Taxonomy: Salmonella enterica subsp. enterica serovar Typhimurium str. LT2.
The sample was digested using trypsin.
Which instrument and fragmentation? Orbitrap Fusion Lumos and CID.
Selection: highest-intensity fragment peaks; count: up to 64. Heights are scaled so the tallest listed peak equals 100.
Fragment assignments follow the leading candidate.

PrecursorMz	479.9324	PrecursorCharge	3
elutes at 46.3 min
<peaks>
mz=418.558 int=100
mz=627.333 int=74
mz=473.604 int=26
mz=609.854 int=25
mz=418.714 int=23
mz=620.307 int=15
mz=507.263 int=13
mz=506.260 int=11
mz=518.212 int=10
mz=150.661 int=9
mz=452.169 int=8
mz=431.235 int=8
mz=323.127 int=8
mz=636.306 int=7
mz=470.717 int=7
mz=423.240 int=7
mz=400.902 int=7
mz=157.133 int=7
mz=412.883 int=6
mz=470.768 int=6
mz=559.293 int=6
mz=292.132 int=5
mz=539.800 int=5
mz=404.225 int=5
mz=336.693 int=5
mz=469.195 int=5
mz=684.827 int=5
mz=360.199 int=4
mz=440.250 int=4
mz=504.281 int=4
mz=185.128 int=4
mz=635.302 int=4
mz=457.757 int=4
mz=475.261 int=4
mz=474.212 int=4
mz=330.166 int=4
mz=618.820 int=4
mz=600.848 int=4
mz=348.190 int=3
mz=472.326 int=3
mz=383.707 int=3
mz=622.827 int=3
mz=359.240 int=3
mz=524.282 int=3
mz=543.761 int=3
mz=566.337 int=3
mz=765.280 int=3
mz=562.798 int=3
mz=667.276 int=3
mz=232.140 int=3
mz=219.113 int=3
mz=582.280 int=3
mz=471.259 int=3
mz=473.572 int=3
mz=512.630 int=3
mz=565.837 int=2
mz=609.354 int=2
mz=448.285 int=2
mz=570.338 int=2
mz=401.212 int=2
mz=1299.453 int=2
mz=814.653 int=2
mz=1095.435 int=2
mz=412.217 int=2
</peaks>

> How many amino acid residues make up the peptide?
Residue count: 14.

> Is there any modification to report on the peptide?
Negative.

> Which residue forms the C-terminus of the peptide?
R (arginine).

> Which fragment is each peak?
y2 232.14
y3 360.20
y4 431.24
y5 559.29
y6 2+ 336.69
y7 2+ 401.21
y8 2+ 457.76
y12 2+ 627.33
y12 3+ 418.56
b2 185.13
b6 524.28
y9-NH3 2+ 506.26
y12-NH3 2+ 618.82
a2 157.13

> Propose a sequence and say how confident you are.
AIPAGNLELQAQGR (firm)